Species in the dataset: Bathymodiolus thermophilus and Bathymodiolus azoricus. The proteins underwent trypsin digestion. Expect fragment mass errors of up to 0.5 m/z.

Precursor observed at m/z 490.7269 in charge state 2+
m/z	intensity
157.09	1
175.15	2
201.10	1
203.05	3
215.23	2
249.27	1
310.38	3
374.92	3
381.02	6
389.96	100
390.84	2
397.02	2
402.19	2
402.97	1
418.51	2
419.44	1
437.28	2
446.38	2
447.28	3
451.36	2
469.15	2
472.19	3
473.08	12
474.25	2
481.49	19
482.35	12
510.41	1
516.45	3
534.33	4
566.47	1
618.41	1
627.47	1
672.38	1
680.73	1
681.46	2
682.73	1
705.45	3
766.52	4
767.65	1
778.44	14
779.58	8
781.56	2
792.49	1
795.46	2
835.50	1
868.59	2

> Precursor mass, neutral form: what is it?
That works out to 979.439 Da: (m/z − 1.00728) × 2.

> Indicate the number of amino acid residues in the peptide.
It contains 8 residues.

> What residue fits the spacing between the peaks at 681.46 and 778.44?
It works out to 96.98, which fits proline (P) (residue mass 97.05).

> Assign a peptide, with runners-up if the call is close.
SDPFSHYK (prob. 95%)

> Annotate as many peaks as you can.
| m/z | ion |
|---|---|
| 389.96 | y6(2+) |
| 481.49 | prec-H2O(2+) |
| 778.44 | y6 |
| 779.58 | y6 iso1 |
| 203.05 | b2 |
| 310.38 | y2 |
| 681.46 | y5 |

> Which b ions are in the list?
b2.